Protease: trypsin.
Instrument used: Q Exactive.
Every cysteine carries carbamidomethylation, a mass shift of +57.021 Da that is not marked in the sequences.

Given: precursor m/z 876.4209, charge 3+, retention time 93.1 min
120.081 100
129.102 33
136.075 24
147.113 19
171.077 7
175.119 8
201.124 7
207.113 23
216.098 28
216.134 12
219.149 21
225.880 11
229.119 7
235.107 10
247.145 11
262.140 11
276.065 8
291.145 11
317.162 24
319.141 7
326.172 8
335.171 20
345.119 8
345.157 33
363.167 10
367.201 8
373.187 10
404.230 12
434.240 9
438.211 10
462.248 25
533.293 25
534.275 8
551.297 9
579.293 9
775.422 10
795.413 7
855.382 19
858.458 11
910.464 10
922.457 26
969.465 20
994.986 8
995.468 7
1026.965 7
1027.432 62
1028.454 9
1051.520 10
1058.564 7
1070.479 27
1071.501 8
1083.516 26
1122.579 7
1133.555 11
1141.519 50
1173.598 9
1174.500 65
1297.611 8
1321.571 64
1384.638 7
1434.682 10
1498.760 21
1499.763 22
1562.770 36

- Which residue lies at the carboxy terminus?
  That is lysine (K).

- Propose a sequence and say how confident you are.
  {"GASFVIDCSKPVEDSIM(ox)EIASLDK": "99%"}

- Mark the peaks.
  120.081 imm F, 129.102 y1-H2O, 147.113 y1, 216.098 b3, 262.140 y2, 326.172 int(PVE), 335.171 a4, 345.157 b4-H2O, 363.167 b4, 533.293 y5, 775.422 y7, 858.458 y8-CH4SO, 922.457 y8, 969.465 y17 2+, 1083.516 b20 2+, 1122.579 y10, 1173.598 y11-CH4SO, 1498.760 y14-CH4SO, 1499.763 y14-CH4SO 13C, 1562.770 y14

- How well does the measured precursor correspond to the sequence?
  Compared with the calculated m/z (876.4242), the error amounts to -3.7 ppm.